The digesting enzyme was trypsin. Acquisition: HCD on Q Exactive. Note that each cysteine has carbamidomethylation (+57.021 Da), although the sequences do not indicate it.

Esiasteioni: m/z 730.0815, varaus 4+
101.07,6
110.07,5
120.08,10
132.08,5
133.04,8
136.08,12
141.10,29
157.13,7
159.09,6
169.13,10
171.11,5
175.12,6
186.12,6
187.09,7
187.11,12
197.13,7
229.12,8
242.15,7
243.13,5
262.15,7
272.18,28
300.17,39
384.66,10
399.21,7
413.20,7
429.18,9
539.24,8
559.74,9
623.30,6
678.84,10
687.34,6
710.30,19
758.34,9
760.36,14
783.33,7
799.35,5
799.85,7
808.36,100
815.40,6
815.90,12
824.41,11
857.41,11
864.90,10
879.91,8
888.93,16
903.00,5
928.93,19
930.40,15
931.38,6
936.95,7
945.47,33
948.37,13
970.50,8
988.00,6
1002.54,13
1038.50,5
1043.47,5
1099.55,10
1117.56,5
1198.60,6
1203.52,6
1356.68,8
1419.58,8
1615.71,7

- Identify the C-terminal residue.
  Residue: arginine (R).

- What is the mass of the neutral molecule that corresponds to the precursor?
  First m/z − 1.00728, then × 4: 2916.297 Da.

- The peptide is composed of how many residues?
  Number of residues: 26.

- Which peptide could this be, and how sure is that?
  * QAEAESTCAIGAIPVTDCLFCSHHSR (confidence 0.99)

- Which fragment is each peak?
  101.07 a1, 110.07 H immonium, 120.08 F immonium, 133.04 C(cam) immonium, 175.12 y1, 242.15 internal AIG, 262.15 y2, 399.21 y3, 413.20 internal PVTD, 539.24 y13^3+, 623.30 y5, 710.30 y11^2+, 783.33 y6, 799.35 y13-18^2+, 799.85 y13-17^2+, 808.36 y13^2+, 864.90 y14^2+, 928.93 y16^2+, 930.40 y7, 948.37 b9, 1043.47 y8, 1203.52 y9, 1419.58 y11, 1615.71 y13
Probably co-isolated: LWIEQYGTVEIVNHSTGDK [z=3] - 300.17 b2, 758.34 y7, 857.41 y8, 970.50 y9, 1198.60 y11, 1356.68 y13